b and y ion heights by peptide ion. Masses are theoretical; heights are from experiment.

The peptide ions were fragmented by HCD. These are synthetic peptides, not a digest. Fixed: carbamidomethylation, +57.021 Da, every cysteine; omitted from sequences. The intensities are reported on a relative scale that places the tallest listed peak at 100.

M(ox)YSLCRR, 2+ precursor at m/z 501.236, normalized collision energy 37
	(175.119, 100) y1
	(302.671, 17) y4++
	(311.106, 14) b2
	(331.220, 5) y2
	(346.187, 25) y5++
	(398.138, 6) b3
	(427.719, 48) y6++
	(491.251, 6) y3
	(604.335, 7) y4
	(691.367, 18) y5
	(827.354, 2) b6
	(854.430, 3) y6

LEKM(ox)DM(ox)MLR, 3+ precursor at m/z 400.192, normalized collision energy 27
	(175.119, 39) y1
	(243.134, 20) b2
	(283.643, 1) y4++
	(288.203, 32) y2
	(317.149, 6) b5++
	(371.229, 1) b3
	(390.667, 2) b6++
	(414.674, 3) y6++
	(419.243, 52) y3
	(478.722, 100) y7++
	(543.243, 88) y8++
	(566.279, 19) y4
	(633.291, 5) b5
	(681.306, 30) y5
	(828.341, 30) y6
	(911.367, 1) b7

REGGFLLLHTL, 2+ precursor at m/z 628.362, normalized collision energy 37
	(132.102, 2) y1
	(233.150, 7) y2
	(286.151, 1) b2
	(330.677, 2) b6++
	(370.208, 14) y3
	(387.219, 3) b7++
	(400.194, 1) b4
	(443.761, 1) b8++
	(483.293, 1) y4
	(512.290, 9) b9++
	(547.262, 10) b5
	(562.814, 11) b10++
	(660.346, 36) b6
	(773.430, 66) b7
	(886.515, 100) b8
	(1023.573, 4) b9

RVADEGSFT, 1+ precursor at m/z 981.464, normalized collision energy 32
	(256.177, 4) b2
	(327.214, 8) b3
	(442.241, 100) b4
	(571.283, 26) b5
	(628.305, 3) b6
	(715.337, 7) b7
	(862.405, 12) b8

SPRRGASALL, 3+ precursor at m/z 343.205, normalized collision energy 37
	(132.102, 100) y1
	(185.092, 4) b2
	(245.186, 3) y2
	(249.151, 9) b4++
	(277.662, 8) b5++
	(313.180, 14) b6++
	(341.193, 8) b3
	(356.696, 98) b7++
	(392.215, 23) b8++
	(497.294, 2) b4
	(554.316, 5) b5
	(625.353, 8) b6
	(712.385, 28) b7
	(783.422, 12) b8

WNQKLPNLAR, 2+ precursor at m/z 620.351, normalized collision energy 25
	(175.119, 8) y1
	(246.156, 4) y2
	(301.130, 18) b2
	(429.188, 18) b3
	(470.290, 18) y8++
	(527.312, 28) y9++
	(557.283, 14) b4
	(570.336, 100) y5
	(670.367, 39) b5
	(683.420, 60) y6
	(811.515, 36) y7
	(939.573, 24) y8
	(1053.616, 2) y9
	(1065.584, 5) b9

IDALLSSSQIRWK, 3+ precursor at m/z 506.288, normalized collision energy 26
	(147.113, 1) y1
	(229.118, 24) b2
	(300.155, 19) b3
	(333.192, 2) y2
	(365.722, 1) y5++
	(409.238, 1) y6++
	(413.239, 5) b4
	(452.754, 4) y7++
	(489.293, 3) y3
	(496.270, 22) y8++
	(526.324, 1) b5
	(552.812, 49) y9++
	(602.377, 2) y4
	(609.354, 23) y10++
	(644.872, 86) y11++
	(702.386, 100) y12++
	(730.436, 2) y5
	(817.468, 3) y6
	(904.500, 4) y7
	(915.478, 1) b9
	(991.532, 9) y8
	(1104.616, 3) y9

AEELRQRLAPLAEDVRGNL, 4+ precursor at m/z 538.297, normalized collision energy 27
	(132.102, 13) y1
	(201.087, 4) b2
	(303.166, 1) y3
	(337.185, 1) y6++
	(356.537, 11) b9+++
	(388.888, 4) b10+++
	(401.706, 2) y7++
	(437.225, 1) y8++
	(442.241, 2) b7++
	(459.267, 8) y4
	(534.301, 50) b9++
	(558.336, 16) y5
	(582.828, 3) b10++
	(607.687, 1) y16+++
	(616.674, 7) b16+++
	(634.354, 1) y12++
	(635.682, 3) b17+++
	(639.370, 100) b11++
	(650.701, 1) y17+++
	(673.363, 36) y6
	(673.696, 59) b18+++
	(674.888, 80) b12++
	(739.410, 12) b13++
	(796.923, 16) b14++
	(802.405, 18) y7
	(873.442, 6) y8

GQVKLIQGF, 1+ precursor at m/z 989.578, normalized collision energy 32
	(166.086, 3) y1
	(186.087, 76) b2
	(285.156, 53) b3
	(351.166, 5) y3
	(413.251, 12) b4
	(526.335, 100) b5
	(639.419, 42) b6
	(705.429, 12) y6
	(767.477, 10) b7
	(804.498, 3) y7
	(824.499, 3) b8

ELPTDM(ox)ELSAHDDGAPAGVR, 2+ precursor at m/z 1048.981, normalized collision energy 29
	(175.119, 4) y1
	(499.299, 7) y5
	(627.357, 19) y7
	(703.297, 6) b6
	(742.384, 7) y8
	(771.354, 8) y15++
	(857.411, 17) y9
	(927.918, 100) y18++
	(994.470, 25) y10
	(1065.507, 7) y11
	(1152.539, 29) y12
	(1265.623, 8) y13

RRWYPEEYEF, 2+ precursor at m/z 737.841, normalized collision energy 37
	(166.086, 55) y1
	(295.129, 3) y2
	(313.210, 11) b2
	(380.206, 7) b5++
	(444.727, 70) b6++
	(499.289, 4) b3
	(509.249, 100) b7++
	(590.780, 22) b8++
	(655.302, 37) b9++
	(662.352, 7) b4
	(813.330, 5) y6
	(888.448, 10) b6
	(1017.490, 13) b7